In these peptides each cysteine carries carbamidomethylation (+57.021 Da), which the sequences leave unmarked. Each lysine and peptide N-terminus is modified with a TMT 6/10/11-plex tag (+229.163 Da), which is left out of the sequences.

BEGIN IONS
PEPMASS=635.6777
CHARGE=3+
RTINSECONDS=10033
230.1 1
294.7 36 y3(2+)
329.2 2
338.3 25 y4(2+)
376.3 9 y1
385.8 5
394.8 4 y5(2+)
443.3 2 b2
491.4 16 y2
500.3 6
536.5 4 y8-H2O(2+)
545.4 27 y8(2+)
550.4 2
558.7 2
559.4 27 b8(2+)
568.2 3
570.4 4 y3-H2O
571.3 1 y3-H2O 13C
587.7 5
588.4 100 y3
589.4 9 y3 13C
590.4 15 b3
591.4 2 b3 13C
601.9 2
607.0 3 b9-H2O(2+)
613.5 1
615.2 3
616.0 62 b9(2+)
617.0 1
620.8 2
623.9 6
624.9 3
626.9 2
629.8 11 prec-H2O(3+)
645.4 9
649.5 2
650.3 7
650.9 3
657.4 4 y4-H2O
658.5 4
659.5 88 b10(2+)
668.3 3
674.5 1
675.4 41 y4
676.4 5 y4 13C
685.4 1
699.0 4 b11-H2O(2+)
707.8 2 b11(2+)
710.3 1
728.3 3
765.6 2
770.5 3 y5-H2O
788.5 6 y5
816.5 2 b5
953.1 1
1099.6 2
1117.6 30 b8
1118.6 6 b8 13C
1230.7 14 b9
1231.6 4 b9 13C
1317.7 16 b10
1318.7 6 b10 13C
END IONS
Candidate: VNFPEN(-17.03)GFLSPDK (leaning, 70%)
Measured neutral mass: 1904.011 Da

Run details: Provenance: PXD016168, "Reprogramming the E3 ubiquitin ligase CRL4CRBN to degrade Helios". Origin (species): Homo sapiens. Sample conditions: run type: fraction series; strain: Jurkat; material: cells; health: T-cell acute lymphoblastic leukemia cell line; time: 4 hours; tmt channels: vehicle (DMSO) x3, ALV1 1 µM, ALV2 1 µM; fraction: 7. Protease for the digest: trypsin. Recorded with CID fragmentation (instrument: Orbitrap Fusion Lumos). Expect fragment mass errors of up to 0.5 m/z.